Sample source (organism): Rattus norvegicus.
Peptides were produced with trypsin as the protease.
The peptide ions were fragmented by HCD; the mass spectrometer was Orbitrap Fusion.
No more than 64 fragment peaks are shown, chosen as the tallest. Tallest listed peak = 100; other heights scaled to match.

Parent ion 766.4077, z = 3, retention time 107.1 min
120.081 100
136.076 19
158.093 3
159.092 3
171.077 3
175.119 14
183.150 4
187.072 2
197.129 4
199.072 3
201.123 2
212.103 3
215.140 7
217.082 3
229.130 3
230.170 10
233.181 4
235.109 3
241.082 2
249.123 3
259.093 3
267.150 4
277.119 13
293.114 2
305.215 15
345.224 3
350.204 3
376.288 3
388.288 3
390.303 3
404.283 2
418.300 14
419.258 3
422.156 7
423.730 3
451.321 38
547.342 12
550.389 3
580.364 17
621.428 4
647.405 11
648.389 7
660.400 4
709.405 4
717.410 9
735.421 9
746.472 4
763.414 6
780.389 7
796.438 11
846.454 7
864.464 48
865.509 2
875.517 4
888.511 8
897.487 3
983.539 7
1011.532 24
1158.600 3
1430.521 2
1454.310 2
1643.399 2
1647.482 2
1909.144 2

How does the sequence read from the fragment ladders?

Taking the precursor at m/z 766.4077 with its charge of 3+, we get a neutral mass of 2296.201 Da.

From a start of water plus a proton (19.018), the y ions read from the C-terminal end:
y1 451.321: +432.303 = K(+304.21)
y2 580.364: +129.043 = E
y3 709.405: +129.041 = E
y4 796.438: +87.033 = S
y5 897.487: +101.049 = T
MH+ minus the last y ion: 1399.72 = residues left unassigned

Reading the b ions from the N-terminus, with a proton (1.007) as the start:
b1 418.300: +417.293 = L/I with the terminal +304.21
b2 547.342: +129.042 = E
b3 648.389: +101.047 = T
b4 735.421: +87.032 = S
b5 864.464: +129.043 = E
b6 1011.532: +147.068 = F
b7 1158.600: +147.068 = F

Between the cleavages of b 1158.600 and y 897.487, by the precursor mass: 242.13 = a gap consistent with E + L/I

The steps fix (+304.21)-LETSEFF[gap 242.13]TSEEK(+304.21), where a mass stands for residues that they leave open. L is written for L/I.

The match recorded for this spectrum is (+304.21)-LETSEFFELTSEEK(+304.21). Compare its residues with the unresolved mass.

242.13 Da is EL, whose residues add up to 242.127.
Its calculated mass is 2296.197 Da, and the precursor gives 2296.201.

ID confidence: high, 99%
Matched peaks: F immonium at 120.081, LT-18 internal at 197.129, SE-18 internal at 199.072, LT internal at 215.140, SE internal at 217.082, EE-18 internal at 241.082, EF-28 internal at 249.123, EE internal at 259.093, EF internal at 277.119, cleaved tag at 305.215, a1 at 390.303, b1 at 418.300, y1 at 451.321, b2 at 547.342, y2 at 580.364, b3 at 648.389, y3 at 709.405, b4-18 at 717.410, b4 at 735.421, y4 at 796.438, b5-18 at 846.454, b5 at 864.464, y5 at 897.487, a6 at 983.539, b6 at 1011.532, b7 at 1158.600